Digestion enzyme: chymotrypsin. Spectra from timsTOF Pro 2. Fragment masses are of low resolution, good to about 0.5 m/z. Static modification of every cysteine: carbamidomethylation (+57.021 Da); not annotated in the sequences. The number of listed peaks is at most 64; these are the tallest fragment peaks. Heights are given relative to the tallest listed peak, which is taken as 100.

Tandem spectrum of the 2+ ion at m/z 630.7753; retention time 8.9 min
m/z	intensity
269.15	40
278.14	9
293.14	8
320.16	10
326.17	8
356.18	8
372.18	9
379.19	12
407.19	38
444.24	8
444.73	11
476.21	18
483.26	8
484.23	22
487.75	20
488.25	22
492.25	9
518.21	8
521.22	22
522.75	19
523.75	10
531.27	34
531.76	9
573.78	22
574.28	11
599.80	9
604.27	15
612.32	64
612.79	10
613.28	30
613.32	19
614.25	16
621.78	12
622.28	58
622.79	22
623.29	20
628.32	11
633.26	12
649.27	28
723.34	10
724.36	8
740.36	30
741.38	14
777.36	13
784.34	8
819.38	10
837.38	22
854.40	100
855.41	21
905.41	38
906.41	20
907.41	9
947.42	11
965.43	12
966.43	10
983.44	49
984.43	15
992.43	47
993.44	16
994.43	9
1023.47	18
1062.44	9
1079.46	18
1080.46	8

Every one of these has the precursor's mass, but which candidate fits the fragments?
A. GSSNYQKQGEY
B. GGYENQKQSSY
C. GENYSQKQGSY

B

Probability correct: 99%
Annotation:
y7 854.40
y5 612.32
y8 983.44
b9 992.43
y2 269.15
b4 407.19
b8 905.41
y6 740.36
b6 649.27
y9++ 573.78
y4 484.23
b5 521.22
y7-NH3 837.38
y7 isotope 855.41
b8 isotope 906.41
b10 1079.46
b9 isotope 993.44
y8 isotope 984.43
y6 isotope 741.38
b7 777.36
y8-H2O 965.43
a4 379.19
prec-H2O++ 621.78
y6-NH3 723.34
b10-NH3 1062.44
b3 278.14
y8++ 492.25
y3 356.18
b10 isotope 1080.46